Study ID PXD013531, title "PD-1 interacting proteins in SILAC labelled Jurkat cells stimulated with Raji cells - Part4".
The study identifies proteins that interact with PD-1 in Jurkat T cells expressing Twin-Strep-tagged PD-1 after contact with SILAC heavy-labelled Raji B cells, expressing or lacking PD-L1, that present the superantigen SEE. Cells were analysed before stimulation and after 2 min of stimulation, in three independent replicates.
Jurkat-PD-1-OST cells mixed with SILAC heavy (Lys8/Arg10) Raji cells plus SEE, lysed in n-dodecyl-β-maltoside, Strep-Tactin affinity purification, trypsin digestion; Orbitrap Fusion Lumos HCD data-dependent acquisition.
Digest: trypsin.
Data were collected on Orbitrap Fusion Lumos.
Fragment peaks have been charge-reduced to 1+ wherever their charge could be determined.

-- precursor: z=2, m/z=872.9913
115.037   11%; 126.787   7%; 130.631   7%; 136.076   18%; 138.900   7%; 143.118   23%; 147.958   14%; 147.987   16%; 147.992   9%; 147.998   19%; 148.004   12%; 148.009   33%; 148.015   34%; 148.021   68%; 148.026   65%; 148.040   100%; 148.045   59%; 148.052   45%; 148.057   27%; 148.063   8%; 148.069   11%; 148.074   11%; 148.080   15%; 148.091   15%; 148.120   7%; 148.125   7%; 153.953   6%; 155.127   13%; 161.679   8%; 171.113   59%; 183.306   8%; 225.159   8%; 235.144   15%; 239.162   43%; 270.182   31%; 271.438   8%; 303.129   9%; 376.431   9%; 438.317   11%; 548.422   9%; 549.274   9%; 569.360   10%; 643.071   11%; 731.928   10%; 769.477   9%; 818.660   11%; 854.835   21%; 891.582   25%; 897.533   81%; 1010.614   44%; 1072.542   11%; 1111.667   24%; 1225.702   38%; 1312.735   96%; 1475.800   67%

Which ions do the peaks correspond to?
136.076 -> imm. Y, 143.118 -> a2, 155.127 -> y1, 171.113 -> b2, 270.182 -> b3, 303.129 -> int(SNT), 438.317 -> y4, 569.360 -> y5, 769.477 -> y7, 897.533 -> y8, 1010.614 -> y9, 1111.667 -> y10, 1225.702 -> y11, 1312.735 -> y12, 1475.800 -> y13

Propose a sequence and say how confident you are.
AVVYSNTIQSIMAIVK[Label:13C(6)15N(2)], probability 0.99